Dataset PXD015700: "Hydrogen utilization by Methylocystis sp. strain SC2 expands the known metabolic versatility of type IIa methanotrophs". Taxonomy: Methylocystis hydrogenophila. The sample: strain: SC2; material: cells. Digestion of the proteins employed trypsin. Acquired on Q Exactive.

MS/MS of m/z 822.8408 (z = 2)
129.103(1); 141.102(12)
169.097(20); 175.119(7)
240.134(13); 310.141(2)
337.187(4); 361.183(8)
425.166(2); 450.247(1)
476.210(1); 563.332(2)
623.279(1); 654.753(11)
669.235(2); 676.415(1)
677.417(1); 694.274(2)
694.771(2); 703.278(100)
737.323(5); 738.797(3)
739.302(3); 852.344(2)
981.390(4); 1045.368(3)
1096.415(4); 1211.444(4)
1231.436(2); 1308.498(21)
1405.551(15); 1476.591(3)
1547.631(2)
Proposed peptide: PAAPPDDEDNFDADR
Confidence in the match: 99%
Chemical formula: C68H97N19O29
Precursor error: -1.8 ppm
Intensity explained: 96%
Backbone bonds with an ion: 13 of 14
Neutral mass: 1643.667 Da
Residues whose order the peaks leave open: A13-D14
Ions assigned: 175.119 = y1+, 361.183 = y3+, 476.210 = y4+, 623.279 = y5+, 737.323 = y6+, 852.344 = y7+, 981.390 = y8+, 1096.415 = y9+, 1211.444 = y10+, 1308.498 = y11+, 654.753 = y11++, 1405.551 = y12+, 703.278 = y12++, 1476.591 = y13+, 738.797 = y13++, 1547.631 = y14+, 169.097 = b2+, 240.134 = b3+, 337.187 = b4+, 694.274 = y12-H2O++, 694.771 = y12-NH3++, 141.102 = a2+, 310.141 = int(PPD), 425.166 = int(PPDD), 669.235 = int(PPDDED), 739.302 = y13++ iso1